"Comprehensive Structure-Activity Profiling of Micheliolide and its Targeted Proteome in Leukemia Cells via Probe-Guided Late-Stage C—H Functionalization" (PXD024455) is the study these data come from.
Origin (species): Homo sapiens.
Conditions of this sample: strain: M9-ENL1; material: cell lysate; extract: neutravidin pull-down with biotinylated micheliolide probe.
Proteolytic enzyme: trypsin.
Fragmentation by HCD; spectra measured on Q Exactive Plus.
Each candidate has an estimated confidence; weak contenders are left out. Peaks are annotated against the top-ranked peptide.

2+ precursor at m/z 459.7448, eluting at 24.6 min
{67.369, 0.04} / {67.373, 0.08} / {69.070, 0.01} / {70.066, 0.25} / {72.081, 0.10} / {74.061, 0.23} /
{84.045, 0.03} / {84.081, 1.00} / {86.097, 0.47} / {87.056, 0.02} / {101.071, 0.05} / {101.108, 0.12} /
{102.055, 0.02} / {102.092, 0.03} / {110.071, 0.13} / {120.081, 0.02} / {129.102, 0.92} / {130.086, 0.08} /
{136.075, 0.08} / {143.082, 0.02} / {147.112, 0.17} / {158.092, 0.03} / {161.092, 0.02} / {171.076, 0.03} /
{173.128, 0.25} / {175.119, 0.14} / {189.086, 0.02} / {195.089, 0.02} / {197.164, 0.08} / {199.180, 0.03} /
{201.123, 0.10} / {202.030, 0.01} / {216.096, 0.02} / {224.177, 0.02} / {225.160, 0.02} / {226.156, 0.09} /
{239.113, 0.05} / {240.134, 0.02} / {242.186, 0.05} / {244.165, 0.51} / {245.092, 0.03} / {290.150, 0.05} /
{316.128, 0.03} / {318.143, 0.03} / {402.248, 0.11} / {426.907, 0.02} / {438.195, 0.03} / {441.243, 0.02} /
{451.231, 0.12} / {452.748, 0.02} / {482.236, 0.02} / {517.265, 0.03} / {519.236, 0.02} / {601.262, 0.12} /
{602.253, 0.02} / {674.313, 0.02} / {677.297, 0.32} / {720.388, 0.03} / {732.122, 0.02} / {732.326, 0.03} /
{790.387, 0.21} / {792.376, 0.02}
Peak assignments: imm. K-NH3 (84.081), imm. L/I (86.097), imm. N (87.056), a1 (101.108), y1-NH3 (158.092), y1 (175.119), b2-H2O (224.177), b2-NH3 (225.160), b2 (242.186), y3 (402.248), precursor-NH3²⁺ (451.231), y4 (517.265), y5 (677.297), y6 (790.387)
Best hit: KLC[Carbamidomethyl]DNLR
Conf.: 99%
PTMs: carbamidomethylation on C3
Molecular formula: C37H67N13O12S
Share of listed intensity explained: 40%
Backbone bonds with an ion: 5 of 6
Protein: Eukaryotic translation initiation factor 3 subunit A (EIF3A, Q14152)
Neutral mass: 917.475 Da
Residues the ladder does not order: N5-L6